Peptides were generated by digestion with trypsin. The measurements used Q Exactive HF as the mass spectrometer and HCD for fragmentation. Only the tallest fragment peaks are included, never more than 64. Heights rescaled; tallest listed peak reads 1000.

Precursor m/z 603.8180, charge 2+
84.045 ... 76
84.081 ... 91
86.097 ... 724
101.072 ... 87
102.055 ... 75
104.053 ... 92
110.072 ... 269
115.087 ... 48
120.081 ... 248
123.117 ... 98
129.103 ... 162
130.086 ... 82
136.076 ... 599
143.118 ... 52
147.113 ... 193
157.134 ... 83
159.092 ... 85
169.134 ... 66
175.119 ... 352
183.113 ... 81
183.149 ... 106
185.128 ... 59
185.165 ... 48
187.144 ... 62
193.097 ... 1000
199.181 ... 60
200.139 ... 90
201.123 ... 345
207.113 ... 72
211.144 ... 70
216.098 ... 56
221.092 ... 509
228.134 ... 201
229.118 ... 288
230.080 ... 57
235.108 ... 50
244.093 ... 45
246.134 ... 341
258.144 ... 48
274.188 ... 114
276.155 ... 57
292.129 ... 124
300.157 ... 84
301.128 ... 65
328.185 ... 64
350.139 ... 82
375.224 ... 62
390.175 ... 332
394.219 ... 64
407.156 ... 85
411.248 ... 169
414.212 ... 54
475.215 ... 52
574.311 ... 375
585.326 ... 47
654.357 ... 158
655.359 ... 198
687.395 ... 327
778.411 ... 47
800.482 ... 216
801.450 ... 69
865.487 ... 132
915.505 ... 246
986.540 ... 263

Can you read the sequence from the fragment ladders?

The 2+ precursor ion, m/z 603.8180, has neutral mass 1205.621 Da.

Starting from water plus a proton (19.018), the y series reads from the C-terminus:
y1 175.119: +156.101 = R
y2 274.188: +99.069 = V
y3 411.248: +137.060 = H
y4 574.311: +163.063 = Y
y5 687.395: +113.084 = L/I
y6 800.482: +113.087 = L/I
y7 915.505: +115.023 = D
y8 986.540: +71.035 = A
Gap from the last y ion to MH+: 220.09 = a mass that would fit G + Y

Stepping through the b ions from the N-terminus, beginning from a proton (1.007):
b2 221.092: +220.085 = a mass that would fit G + Y
b3 292.129: +71.037 = A
b4 407.156: +115.027 = D

Together the steps give [220.085]ADLLYHVR, with each open stretch written as its mass. I and L are not distinguished.

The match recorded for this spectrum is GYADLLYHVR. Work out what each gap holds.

220.085 Da is GY, whose residues add up to 220.085.
Peptide mass: 1205.619 Da (calculated).

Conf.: 99%
Peaks accounted for:
imm. L/I	86.10
imm. H	110.07
imm. Y	136.08
y1+	175.12
a2+	193.10
DL-CO internal	201.12
YA-CO internal	207.11
b2+	221.09
DL internal	229.12
YA internal	235.11
y2+	274.19
b3+	292.13
ADL internal	300.16
YH internal	301.13
y3-NH3+	394.22
b4+	407.16
y3+	411.25
LYH internal	414.21
y4+	574.31
y5+	687.40
y6+	800.48
y7+	915.51
y8+	986.54